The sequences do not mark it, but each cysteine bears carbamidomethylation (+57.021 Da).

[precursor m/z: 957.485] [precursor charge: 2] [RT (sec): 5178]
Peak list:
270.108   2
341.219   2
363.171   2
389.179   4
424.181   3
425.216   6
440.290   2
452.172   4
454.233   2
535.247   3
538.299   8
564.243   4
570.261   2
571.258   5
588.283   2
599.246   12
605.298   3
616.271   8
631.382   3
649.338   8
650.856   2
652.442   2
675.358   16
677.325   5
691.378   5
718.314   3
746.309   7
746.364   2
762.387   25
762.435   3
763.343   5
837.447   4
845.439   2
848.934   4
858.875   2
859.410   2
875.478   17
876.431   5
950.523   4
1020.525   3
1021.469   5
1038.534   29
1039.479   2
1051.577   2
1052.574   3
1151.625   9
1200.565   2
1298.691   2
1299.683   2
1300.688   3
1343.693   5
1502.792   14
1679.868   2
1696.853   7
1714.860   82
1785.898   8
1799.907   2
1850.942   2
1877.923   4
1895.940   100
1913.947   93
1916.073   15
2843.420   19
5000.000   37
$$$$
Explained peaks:
- internal PDG, 270.108
- y3, 425.216
- b5-NH3, 452.172
- y4, 538.299
- internal PDGFF, 564.243
- a6, 588.283
- b6-NH3, 599.246
- b6, 616.271
- y5, 675.358
- b7-NH3, 746.309
- y6, 762.387
- b7, 763.343
- y14-H2O++, 848.934
- b8-NH3, 859.410
- y7, 875.478
- b8, 876.431
- y8-H2O, 1020.525
- b9-H2O, 1021.469
- y8, 1038.534
- b9, 1039.479
- y9, 1151.625
- y10, 1298.691
- y12, 1502.792
- y14-H2O, 1696.853
- y14, 1714.860
- y15, 1785.898
- precursor, 1913.947
Best candidate: QAPDGFFLYLSHLYSR (confident)
Modified residues: none; Calculated mass: 1912.9472 Da; Intensity explained: 59%; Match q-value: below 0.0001; Precursor neutral mass: 1912.955 Da

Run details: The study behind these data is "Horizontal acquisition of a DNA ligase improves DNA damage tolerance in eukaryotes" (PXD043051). Source species: Adineta vaga. Experimental condition: material: whole animal soluble protein extract. The proteins were cleaved with trypsin. Instrument = timsTOF Pro.